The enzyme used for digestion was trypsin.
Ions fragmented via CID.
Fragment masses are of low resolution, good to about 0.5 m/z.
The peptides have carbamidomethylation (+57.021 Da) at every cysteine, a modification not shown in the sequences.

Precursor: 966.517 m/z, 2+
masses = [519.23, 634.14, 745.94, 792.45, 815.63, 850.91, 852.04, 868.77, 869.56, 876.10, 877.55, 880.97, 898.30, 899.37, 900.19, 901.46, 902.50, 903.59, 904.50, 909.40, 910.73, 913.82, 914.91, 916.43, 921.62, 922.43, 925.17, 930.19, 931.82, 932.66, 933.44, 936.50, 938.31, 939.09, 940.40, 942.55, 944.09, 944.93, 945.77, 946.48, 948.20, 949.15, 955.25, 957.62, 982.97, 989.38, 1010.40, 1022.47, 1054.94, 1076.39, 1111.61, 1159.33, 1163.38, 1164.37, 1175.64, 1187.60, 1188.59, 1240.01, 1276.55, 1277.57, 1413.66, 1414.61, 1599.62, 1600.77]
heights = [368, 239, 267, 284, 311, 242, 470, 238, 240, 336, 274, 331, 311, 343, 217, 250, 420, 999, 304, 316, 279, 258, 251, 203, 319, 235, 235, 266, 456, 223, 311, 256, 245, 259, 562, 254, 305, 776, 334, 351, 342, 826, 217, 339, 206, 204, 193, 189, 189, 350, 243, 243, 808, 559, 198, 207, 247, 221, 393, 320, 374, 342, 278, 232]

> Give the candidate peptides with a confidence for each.
NDVLTLLSSINKDWWK
Match confidence: firm, 99%

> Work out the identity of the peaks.
519.23 -> y3+, 634.14 -> y4+, 745.94 -> y12++, 852.04 -> y14++, 876.10 -> y6+, 909.40 -> y15++, 957.62 -> p-H2O++, 989.38 -> y7+, 1076.39 -> y8+, 1163.38 -> y9+, 1164.37 -> y9+ M+1, 1276.55 -> y10+, 1277.57 -> y10+ M+1, 1413.66 -> b13+, 1414.61 -> b13+ M+1, 1599.62 -> b14+, 1600.77 -> b14+ M+1

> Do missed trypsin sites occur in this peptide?
missed=1; after K12.

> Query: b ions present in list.
b13 and b14.